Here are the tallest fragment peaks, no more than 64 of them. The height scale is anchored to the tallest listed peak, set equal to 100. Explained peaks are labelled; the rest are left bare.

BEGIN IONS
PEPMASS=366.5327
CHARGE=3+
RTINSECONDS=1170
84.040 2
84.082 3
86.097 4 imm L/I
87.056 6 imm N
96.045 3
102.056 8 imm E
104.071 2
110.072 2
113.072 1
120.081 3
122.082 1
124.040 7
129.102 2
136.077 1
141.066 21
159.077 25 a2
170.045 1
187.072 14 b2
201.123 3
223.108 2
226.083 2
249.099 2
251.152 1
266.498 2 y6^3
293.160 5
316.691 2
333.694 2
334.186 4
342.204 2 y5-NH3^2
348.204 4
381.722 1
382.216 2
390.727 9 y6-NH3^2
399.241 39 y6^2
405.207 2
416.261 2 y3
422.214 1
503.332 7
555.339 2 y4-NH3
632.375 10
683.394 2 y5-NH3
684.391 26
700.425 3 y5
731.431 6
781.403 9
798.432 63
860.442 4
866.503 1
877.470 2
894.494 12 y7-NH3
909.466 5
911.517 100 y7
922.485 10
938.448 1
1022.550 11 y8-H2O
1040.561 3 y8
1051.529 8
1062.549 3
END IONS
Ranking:
* GENPQRQRI (99%)
Mods: none
Molecular formula: C44H76N18O15
Theoretical neutral mass: 1096.5738 Da
Matched intensity: 51%
Backbone bonds with an ion: 5 of 8
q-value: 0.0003
Protein match: Mediator of RNA polymerase II transcription subunit 12 (MED12, Q93074)
Organism: Homo sapiens
Measured neutral mass: 1096.576 Da
Order taken from the database: Q5-R6, Q7-I9

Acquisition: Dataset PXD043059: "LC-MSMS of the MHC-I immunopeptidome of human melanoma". The sample was sourced from Homo sapiens. Sample details: extract: MHC class I immunoprecipitated peptides. There was no protease digestion in this experiment. Measurements were performed with orbitrap as the instrument.